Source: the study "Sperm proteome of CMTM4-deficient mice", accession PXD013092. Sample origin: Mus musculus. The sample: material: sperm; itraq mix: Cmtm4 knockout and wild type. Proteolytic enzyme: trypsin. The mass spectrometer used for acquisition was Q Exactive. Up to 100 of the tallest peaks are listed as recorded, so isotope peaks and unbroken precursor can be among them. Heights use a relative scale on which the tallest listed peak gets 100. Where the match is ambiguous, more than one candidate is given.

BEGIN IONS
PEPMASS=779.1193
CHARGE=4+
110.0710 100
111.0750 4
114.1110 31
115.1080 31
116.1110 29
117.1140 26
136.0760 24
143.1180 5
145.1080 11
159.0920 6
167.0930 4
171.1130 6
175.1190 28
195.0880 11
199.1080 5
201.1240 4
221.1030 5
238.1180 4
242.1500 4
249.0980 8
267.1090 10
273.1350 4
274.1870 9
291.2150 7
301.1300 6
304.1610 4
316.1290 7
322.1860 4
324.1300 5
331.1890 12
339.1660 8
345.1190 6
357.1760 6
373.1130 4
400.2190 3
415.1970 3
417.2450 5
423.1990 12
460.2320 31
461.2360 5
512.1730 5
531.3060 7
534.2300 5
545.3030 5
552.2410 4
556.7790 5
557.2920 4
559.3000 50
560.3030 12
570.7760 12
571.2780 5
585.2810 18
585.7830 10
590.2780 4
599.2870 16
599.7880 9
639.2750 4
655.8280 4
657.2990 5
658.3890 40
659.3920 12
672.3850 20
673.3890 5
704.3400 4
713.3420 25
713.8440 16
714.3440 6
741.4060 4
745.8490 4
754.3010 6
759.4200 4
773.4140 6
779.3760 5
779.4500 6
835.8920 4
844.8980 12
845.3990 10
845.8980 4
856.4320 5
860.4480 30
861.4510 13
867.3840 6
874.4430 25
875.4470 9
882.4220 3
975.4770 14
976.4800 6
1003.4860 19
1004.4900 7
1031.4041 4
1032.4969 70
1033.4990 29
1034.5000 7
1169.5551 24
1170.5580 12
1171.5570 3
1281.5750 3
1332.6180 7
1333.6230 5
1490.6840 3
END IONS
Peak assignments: y1+ +R 175.1190 | y2+ +E 304.1610 | y3+ +L 417.2450 | y4+ +Q 545.3030 | y5+ +L 658.3890 | y6+ +D 773.4140 | y7+ +S 860.4480 | y8+ +D 975.4770 | y9+ +G 1032.4969 | y10+ +H 1169.5551 | y10++ 585.2810 | y11+ +Y 1332.6180 | y13+ +GT 1490.6840 | y13++ 745.8490 | y15++ +PT 844.8980 | b1+ +[iTRAQ4plex]-W 331.1890 | b2+ +E 460.2320 | b3+ +V 559.3000 | b4+ +I 672.3850 | b5+ +S 759.4200 | b6+ +D 874.4430 | b7+ +E 1003.4860 | b8++ +H 570.7760 | b9++ +G 599.2870 | b10++ +I 655.8280 | b11++ +D 713.3420 | y3-NH3+ 400.2190 | y15-H2O++ 835.8920 | b5-H2O+ 741.4060 | b6-H2O+ 856.4320 | b9-H2O++ 590.2780 | b15-H2O++ 882.4220 | a3+ 531.3060 | internal-GI-CO 143.1180 | internal-HG-CO 167.0930 | internal-GI 171.1130 | internal-HG 195.0880 | internal-PT 199.1080 | internal-IS 201.1240 | internal-LQ 242.1500 | internal-EH-H2O 249.0980 | internal-EH 267.1090 | internal-YH-CO 273.1350 | internal-YH 301.1300 | internal-EHG 324.1300 | internal-DLQ 357.1760 | internal-HGID 423.1990 | internal-PTGTYH 657.2990 | immonium H 110.0710 | immonium Y 136.0760 | immonium W 159.0920 | cleaved tag 145.1080 | tag reporter 114.1110 | tag reporter 115.1080 | tag reporter 116.1110 | tag reporter 117.1140 | immonium H isotope 111.0750 | b2+ isotope 461.2360 | b3+ isotope 560.3030 | b8++ isotope 571.2780 | y10++ isotope 585.7830 | b9++ isotope 599.7880 | y5+ isotope 659.3920 | b4+ isotope 673.3890 | b11++ isotope 713.8440 | b11++ 2nd isotope 714.3440 | y15++ isotope 845.3990 | y15++ 2nd isotope 845.8980 | y7+ isotope 861.4510 | b6+ isotope 875.4470 | y8+ isotope 976.4800 | b7+ isotope 1004.4900 | y9+ isotope 1033.4990 | y9+ 2nd isotope 1034.5000 | y10+ isotope 1170.5580 | y10+ 2nd isotope 1171.5570 | y11+ isotope 1333.6230
Sequence: [iTRAQ4plex]-WEVISDEHGIDPTGTYHGDSDLQLER [99%]
Modifications: an iTRAQ 4-plex tag on the N-terminus | Monoisotopic mass: 3112.4496 Da | Share of listed intensity explained: 90% | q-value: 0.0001 | Observed mass: 3112.448 Da | Specificity: one end was not made by the enzyme